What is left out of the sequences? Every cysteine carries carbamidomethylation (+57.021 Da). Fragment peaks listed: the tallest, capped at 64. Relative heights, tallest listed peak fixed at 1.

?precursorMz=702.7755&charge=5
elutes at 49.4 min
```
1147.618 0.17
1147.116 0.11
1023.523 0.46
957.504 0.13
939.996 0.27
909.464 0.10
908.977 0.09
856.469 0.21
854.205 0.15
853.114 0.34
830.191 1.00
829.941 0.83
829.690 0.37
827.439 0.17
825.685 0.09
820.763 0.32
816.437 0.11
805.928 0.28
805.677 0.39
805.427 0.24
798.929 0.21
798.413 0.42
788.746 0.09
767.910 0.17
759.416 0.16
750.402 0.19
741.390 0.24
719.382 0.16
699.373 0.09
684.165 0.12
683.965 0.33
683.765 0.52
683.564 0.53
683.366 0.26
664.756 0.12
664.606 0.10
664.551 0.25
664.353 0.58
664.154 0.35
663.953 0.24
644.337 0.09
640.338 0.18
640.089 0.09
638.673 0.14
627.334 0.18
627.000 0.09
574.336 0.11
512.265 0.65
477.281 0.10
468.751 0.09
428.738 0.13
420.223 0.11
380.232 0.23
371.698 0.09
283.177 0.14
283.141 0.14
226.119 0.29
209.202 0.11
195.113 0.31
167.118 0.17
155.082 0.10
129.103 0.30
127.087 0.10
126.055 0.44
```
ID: PPPPGKPQGPPPQGGNKPQGPPPPGKPQGPPAQGGSK, probability 0.90
Cleavages seen: 15 of 36
Taxon: Homo sapiens
Order not fixed by the main ion series: P3-K6, P7-G9, Q13-K17, P18-Q19, P22-K26, P27-Q28, P31-K37
Fragment assignments:
y7: 644.337
y8 +P: 741.390
y9 +G: 798.413
y11 +PQ: 1023.523
y11^2+: 512.265
y16^2+: 750.402
y17^2+ +P: 798.929
y18^2+ +G: 827.439
y20^2+ +PQ: 939.996
y20^3+: 627.000
y26^3+: 820.763
y27^3+ +P: 853.114
y35^5+: 663.953
y36^5+ +P: 683.366
b2 +PP: 195.113
b6: 574.336
b9 +PQG: 856.469
b9^2+: 428.738
b12 +PPP: 1147.618
b17^2+: 816.437
b20^2+ +PQG: 957.504
b20^3+: 638.673
y1-H2O: 129.103
b9-NH3^2+: 420.223
b10-NH3^2+: 468.751
a2: 167.118
parent-NH3^5+: 699.373
int. PQG: 283.141
int. PGK: 283.177
int. PPGK: 380.232
int. PPPGK: 477.281
y20^3+ isotope: 627.334
y35^5+ isotope: 664.154
y35^5+ 2nd isotope: 664.353
y35^5+ 3rd isotope: 664.551
y36^5+ isotope: 683.564
y36^5+ 2nd isotope: 683.765
y36^5+ 3rd isotope: 683.965

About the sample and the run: Material from Homo sapiens was analysed. Peptide fragmentation: HCD.